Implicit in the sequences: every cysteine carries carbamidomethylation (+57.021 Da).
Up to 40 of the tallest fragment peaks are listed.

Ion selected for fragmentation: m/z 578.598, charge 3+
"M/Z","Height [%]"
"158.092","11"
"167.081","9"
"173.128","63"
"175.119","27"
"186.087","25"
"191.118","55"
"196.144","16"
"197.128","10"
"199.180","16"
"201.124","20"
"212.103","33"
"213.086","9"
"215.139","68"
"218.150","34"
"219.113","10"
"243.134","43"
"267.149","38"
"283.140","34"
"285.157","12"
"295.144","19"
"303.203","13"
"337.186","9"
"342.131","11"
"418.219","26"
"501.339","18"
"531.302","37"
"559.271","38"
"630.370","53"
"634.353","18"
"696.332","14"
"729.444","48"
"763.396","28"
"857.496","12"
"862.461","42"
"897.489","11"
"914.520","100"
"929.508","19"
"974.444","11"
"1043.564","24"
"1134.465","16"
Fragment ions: 218.150 -> y2 +AK; 559.271 -> y5 +PED; 696.332 -> y6 +H; 974.444 -> y8 +FM; 1134.465 -> y9 +C; 219.113 -> b2 +AF; 201.124 -> y2-NH3; 191.118 -> a2
Suggested sequence: AFPNAVCFMHPEDAK
Probability correct: 0.90
PTMs: only the fixed ones
Molecular formula: C77H112N20O22S2
Calculated monoisotopic mass: 1732.7701 Da
Explained intensity: 18%
Bonds covered: 6 of 14
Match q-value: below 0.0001
From protein: Periplasmic nitrate reductase (napA, Q1LFZ5)
Taxon: Cupriavidus metallidurans
Order taken from the database: A1-F2, P3-V6, F8-M9, P11-D13, A14-K15
Likely interfering peptide: LEGQVVLGWR (2+), giving 175.119 -> y1; 243.134 -> b2; 418.219 -> y3; 531.302 -> y4; 630.370 -> y5; 729.444 -> y6; 857.496 -> y7; 914.520 -> y8; 1043.564 -> y9

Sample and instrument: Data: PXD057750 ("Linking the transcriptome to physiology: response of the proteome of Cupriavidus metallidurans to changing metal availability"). Organism(s): Cupriavidus metallidurans CH34. Cupriavidus metallidurans CH34 and its plasmid-free derivative AE104 were challenged with a toxic metal mix or starved of metals with EDTA and compared with untreated controls. Label-free bottom-up proteomics measured the proteome changes after 3 hours (1.5 cell duplications), in soluble and membrane fractions. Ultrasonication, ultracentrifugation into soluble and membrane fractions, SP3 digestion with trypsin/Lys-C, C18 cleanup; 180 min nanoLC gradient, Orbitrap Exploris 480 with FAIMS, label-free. Sample conditions: medium: Tris-buffered mineral salt medium with sodium gluconate. Proteolysis: trypsin. How were the spectra acquired? On Orbitrap Exploris 480, using HCD.